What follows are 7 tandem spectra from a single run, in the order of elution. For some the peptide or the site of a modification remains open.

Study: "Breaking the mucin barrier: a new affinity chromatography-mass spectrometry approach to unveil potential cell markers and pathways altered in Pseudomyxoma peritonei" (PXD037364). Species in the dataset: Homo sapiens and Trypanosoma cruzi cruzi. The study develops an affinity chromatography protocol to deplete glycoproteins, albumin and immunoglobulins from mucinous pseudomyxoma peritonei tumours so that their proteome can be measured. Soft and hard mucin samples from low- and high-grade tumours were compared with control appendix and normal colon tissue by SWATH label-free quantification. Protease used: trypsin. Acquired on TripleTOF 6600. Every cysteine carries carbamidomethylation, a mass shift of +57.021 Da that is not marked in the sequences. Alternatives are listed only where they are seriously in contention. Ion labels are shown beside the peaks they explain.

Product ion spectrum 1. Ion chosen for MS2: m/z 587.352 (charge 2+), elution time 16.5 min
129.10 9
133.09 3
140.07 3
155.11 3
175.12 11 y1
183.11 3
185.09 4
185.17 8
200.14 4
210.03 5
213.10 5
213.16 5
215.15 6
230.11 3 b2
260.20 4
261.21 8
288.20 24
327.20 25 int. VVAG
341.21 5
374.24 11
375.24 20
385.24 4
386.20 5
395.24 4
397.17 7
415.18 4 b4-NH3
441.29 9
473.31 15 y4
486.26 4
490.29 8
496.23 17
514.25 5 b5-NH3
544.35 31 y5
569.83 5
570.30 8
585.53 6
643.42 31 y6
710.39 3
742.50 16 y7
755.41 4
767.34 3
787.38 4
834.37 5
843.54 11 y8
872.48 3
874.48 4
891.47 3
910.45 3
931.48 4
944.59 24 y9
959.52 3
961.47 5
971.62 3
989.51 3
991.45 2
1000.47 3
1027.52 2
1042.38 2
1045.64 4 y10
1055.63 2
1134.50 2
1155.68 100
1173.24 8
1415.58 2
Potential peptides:
1. QTTTVVAGIKR (very high, 99%)

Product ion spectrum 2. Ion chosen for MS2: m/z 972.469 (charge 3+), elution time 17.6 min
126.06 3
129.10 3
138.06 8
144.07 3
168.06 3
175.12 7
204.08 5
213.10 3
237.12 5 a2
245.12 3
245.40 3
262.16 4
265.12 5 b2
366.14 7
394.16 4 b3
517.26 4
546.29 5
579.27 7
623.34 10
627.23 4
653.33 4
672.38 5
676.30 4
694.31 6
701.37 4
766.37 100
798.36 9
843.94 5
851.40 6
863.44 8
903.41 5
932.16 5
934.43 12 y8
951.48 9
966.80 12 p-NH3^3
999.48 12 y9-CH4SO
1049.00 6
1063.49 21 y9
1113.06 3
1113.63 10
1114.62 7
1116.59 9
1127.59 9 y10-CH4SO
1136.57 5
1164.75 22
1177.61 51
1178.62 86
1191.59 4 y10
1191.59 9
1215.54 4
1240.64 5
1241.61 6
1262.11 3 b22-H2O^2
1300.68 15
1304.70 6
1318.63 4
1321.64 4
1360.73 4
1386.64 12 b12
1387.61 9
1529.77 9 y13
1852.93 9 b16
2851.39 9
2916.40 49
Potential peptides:
1. TYEEGLKHEANNPQLKEGLQNM(+15.99)EAR (high, 90%)

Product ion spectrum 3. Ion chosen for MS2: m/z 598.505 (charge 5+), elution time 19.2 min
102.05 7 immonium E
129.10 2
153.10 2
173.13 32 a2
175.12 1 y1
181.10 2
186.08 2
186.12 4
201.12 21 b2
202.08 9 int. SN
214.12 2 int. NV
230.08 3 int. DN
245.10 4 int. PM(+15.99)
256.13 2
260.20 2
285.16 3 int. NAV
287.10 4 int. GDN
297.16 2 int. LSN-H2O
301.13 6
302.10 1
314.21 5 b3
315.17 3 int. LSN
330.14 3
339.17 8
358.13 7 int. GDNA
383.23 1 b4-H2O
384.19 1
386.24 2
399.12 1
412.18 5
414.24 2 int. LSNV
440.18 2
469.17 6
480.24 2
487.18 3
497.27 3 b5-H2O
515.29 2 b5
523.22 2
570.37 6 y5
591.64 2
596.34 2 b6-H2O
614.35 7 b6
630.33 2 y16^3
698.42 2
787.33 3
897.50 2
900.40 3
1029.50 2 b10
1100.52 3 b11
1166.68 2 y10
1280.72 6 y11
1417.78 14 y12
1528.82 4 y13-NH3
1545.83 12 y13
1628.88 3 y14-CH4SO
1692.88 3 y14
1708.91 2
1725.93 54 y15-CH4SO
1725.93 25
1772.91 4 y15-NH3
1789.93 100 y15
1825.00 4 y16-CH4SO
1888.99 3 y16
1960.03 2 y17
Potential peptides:
1. SLLSNVEGDNAVPM(+15.99)QHNNRPTQPLKGR (very high, 99%)

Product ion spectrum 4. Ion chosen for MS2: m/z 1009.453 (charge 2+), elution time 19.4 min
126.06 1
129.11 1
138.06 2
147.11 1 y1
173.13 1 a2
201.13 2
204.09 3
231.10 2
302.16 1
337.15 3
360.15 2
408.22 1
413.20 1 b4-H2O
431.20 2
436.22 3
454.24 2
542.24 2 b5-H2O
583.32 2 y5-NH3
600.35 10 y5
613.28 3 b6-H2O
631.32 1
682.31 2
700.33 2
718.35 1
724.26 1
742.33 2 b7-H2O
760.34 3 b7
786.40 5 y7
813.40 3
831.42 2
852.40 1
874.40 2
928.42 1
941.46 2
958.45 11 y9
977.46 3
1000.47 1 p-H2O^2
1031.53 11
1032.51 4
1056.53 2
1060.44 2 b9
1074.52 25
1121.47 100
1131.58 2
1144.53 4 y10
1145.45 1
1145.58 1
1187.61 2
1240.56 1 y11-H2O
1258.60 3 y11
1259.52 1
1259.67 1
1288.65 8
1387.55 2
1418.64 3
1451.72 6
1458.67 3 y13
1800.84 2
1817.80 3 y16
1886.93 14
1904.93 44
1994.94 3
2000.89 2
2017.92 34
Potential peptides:
1. SLTEEAENWGDGEPNNKK (high, 90%)

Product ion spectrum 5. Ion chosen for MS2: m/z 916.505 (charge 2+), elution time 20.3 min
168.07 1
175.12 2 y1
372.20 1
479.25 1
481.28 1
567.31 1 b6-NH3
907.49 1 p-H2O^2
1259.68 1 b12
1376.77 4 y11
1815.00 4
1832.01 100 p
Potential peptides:
1. VLAGDKNFITAEELRR (low, 60%)

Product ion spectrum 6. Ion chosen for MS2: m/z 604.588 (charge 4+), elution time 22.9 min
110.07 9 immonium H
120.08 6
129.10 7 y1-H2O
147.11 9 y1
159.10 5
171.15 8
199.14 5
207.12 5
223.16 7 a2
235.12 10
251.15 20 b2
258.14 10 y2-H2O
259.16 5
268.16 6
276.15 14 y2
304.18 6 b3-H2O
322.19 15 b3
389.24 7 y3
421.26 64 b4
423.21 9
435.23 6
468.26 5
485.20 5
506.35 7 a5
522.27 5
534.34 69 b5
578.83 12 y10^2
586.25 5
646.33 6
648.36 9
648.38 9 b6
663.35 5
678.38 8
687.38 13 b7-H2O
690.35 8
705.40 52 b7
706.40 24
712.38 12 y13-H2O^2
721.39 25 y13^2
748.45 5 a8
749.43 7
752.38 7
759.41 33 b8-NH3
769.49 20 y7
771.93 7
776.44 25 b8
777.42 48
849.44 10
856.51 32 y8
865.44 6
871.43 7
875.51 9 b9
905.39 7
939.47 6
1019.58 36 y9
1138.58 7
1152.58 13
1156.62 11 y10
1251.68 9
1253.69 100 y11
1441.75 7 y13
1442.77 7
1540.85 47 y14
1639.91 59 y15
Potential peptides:
1. HLAVLNGAVVSTPHYSPGLLIEK (very high, 99%)

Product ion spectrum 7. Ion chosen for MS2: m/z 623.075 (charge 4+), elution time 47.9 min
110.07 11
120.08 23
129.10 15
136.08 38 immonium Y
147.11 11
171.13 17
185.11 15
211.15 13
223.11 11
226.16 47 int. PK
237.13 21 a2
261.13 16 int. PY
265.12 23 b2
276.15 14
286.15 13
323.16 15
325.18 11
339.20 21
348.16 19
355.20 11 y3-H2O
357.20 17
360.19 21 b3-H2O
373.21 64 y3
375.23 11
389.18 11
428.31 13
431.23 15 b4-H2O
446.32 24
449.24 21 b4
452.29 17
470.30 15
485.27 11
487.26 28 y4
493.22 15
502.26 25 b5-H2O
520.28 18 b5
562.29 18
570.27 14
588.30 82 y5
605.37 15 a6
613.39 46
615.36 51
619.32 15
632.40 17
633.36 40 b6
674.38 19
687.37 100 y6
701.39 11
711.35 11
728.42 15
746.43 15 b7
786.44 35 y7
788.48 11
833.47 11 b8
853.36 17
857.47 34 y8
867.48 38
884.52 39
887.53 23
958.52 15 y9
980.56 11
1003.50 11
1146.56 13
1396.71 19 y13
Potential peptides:
1. YTIAALLSPYSYSTTAVVTNPKE (very high, 99%)